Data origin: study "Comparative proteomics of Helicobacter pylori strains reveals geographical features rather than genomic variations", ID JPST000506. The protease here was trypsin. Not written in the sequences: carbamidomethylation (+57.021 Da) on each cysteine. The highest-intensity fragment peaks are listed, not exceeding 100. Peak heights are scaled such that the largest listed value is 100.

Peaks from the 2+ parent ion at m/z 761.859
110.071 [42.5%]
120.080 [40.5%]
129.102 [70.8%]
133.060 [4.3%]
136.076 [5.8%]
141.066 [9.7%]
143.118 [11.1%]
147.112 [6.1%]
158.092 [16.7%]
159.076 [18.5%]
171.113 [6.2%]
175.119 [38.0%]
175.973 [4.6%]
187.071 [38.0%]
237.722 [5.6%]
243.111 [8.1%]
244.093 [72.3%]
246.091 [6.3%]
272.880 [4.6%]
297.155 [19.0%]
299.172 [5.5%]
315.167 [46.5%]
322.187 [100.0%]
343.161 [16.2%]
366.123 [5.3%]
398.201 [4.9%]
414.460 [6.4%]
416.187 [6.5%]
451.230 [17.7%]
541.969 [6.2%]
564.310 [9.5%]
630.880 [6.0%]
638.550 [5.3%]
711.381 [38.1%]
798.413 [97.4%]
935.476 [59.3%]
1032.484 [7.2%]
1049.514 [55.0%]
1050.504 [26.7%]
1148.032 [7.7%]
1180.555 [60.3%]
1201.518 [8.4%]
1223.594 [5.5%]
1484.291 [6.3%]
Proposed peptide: GEGVMNHSFLEFR, 0.99
Modified residues: none
Molecular formula: C67H99N19O20S
Bonds covered: 11 of 12
Neutral mass: 1521.703 Da
Residues the ladder does not order: G1-E2
Ion assignments:
- 110.071: imm. H
- 120.080: imm. F
- 158.092: y1-17
- 159.076: a2
- 175.119: y1
- 187.071: b2
- 244.093: b3
- 246.091: internal-MN
- 315.167: a4
- 322.187: y2
- 343.161: b4
- 451.230: y3
- 564.310: y4
- 711.381: y5
- 798.413: y6
- 935.476: y7
- 1032.484: y8-17
- 1049.514: y8
- 1180.555: y9
- 1201.518: b11